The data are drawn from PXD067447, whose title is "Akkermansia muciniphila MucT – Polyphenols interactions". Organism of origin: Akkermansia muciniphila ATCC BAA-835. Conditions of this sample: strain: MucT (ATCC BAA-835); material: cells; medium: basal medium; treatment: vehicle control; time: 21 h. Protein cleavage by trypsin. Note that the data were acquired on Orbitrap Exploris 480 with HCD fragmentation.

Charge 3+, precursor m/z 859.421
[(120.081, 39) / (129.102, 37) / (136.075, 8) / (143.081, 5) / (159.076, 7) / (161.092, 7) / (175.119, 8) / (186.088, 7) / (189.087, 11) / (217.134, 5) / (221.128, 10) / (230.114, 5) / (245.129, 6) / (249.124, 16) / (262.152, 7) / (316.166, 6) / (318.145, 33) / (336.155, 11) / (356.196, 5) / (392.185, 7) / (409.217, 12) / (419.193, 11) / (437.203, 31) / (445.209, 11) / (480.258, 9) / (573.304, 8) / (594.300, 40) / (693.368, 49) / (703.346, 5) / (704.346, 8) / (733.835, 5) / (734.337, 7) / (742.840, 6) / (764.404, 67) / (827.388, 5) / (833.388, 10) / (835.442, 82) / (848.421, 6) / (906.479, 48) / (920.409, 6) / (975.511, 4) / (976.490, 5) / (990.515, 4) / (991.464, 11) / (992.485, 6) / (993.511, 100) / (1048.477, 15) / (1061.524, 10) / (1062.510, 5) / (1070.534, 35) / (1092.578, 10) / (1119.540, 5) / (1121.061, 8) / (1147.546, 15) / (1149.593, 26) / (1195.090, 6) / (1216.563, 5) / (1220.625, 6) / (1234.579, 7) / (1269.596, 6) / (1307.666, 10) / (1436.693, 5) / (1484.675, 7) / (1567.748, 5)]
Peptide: STFTPFAEKMESAGVSAAAVNAFSR [secure, 99%]
Elemental formula: C113H174N30O37S | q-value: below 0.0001 | Source protein: UTP--glucose-1-phosphate uridylyltransferase (Amuc_1741, B2UMK3) | Protein positions: 2-26 | Taxon: Akkermansia muciniphila | Precursor neutral mass: 2575.241 Da | Residues the ladder does not order: S1-T2, P5-E8, M10-E11
Peak assignments: {"imm F": 120.081, "int AA": 143.081, "int SA": 159.076, "a2": 161.092, "y1": 175.119, "int NA": 186.088, "b2": 189.087, "int PF-CO": 217.134, "int TF-CO": 221.128, "int SAA": 230.114, "int PF": 245.129, "int TF": 249.124, "y2": 262.152, "int PFA": 316.166, "b3-H2O": 318.145, "b3": 336.155, "y3": 409.217, "b4-H2O": 419.193, "b4": 437.203, "int PFAE": 445.209, "y4": 480.258, "int PFAEK": 573.304, "y5": 594.300, "y6": 693.368, "int PFAEKM": 704.346, "b14-H2O++": 733.835, "b14-H2O++ isotope": 734.337, "b14++": 742.840, "y7": 764.404, "y8": 835.442, "y17++": 848.421, "y9": 906.479, "y10-H2O": 975.511, "y10-NH3": 976.490, "y10": 993.511, "y21-H2O++": 1061.524, "y21++": 1070.534, "y11": 1092.578, "y22++": 1121.061, "y12": 1149.593, "y13": 1220.625, "b11": 1269.596, "y14": 1307.666, "b14": 1484.675, "y16": 1567.748}